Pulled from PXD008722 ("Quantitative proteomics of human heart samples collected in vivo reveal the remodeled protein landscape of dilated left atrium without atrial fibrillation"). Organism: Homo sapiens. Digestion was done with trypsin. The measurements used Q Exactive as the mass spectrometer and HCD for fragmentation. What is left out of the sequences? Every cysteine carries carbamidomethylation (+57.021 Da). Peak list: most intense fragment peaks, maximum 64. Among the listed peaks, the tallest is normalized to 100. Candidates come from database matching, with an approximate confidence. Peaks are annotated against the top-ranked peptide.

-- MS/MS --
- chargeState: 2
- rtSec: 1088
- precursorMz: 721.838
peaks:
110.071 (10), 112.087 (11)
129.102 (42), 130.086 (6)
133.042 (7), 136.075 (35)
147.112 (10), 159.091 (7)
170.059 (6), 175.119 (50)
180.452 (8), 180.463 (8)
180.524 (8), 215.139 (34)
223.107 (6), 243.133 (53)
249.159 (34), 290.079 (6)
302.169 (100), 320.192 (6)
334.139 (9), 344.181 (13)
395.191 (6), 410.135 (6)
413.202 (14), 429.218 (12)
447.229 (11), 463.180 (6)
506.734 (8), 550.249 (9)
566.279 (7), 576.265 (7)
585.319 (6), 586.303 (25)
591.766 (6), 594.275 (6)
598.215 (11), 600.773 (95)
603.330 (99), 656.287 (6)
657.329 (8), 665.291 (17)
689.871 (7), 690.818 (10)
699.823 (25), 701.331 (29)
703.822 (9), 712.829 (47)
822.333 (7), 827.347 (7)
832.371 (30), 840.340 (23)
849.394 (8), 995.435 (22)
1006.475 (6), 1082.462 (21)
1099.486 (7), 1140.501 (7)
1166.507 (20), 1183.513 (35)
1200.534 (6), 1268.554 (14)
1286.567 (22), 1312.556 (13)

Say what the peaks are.
- y1, 175.119
- y5, 603.330
- y7, 849.394
- y8²⁺, 506.734
- y9, 1099.486
- y9²⁺, 550.249
- y10, 1200.534
- y10²⁺, 600.773
- y11²⁺, 665.291
- b2, 243.133
- b3, 344.181
- b5, 594.275
- b7, 840.340
- b11, 1268.554
- y5-H2O, 585.319
- y5-NH3, 586.303
- y6-NH3, 701.331
- y7-NH3, 832.371
- y8-NH3, 995.435
- y9-NH3, 1082.462
- y10-NH3, 1183.513
- y10-H2O²⁺, 591.766
- y11-NH3, 1312.556
- y11-H2O²⁺, 656.287
- b4-H2O, 413.202
- b5-H2O, 576.265
- b7-H2O, 822.333
- a2, 215.139
- a5, 566.279
- prec-H2O²⁺, 712.829
- int(YMD), 410.135
- int(GTNR), 429.218
- immonium R-NH3, 112.087
- immonium Y, 136.075

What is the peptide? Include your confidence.
IETSYMDGTNRR 99%